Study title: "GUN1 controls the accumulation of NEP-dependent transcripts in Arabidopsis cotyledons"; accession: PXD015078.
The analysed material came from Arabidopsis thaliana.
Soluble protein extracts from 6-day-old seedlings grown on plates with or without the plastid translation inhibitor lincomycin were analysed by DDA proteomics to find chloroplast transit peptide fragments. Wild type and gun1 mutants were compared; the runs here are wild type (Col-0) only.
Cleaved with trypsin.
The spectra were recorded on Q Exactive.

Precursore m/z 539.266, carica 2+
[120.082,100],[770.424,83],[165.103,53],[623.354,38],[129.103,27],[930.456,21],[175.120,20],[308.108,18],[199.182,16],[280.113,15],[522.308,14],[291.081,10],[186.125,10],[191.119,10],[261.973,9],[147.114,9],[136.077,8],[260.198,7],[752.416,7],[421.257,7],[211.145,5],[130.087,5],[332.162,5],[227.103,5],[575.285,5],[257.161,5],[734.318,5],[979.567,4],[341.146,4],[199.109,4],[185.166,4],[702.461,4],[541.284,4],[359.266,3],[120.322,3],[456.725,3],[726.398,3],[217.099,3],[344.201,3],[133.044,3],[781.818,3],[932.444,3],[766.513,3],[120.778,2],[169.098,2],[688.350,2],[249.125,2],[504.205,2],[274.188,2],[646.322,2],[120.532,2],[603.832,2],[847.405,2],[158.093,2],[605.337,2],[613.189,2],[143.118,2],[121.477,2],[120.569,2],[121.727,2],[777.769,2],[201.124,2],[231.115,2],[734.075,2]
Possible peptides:
  FC[+57.0215]FTTFVR: 0.99
Modified residues: carbamidomethylation on C2
Molecular formula: C51H72N12O12S
Calculated monoisotopic mass: 1076.5113 Da
Explained intensity: 56%
Cleavages seen: 7 of 7
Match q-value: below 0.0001
Annotation:
m/z 120.08: imm(F)
m/z 133.04: imm(C(cam))
m/z 158.09: y1-NH3
m/z 175.12: y1
m/z 231.12: internal FT-H2O
m/z 249.13: internal FT
m/z 257.16: y2-NH3
m/z 274.19: y2
m/z 280.11: a2
m/z 308.11: b2
m/z 421.26: y3
m/z 456.73: y7-H2O^2
m/z 522.31: y4
m/z 623.35: y5
m/z 752.42: y6-H2O
m/z 770.42: y6
m/z 930.46: y7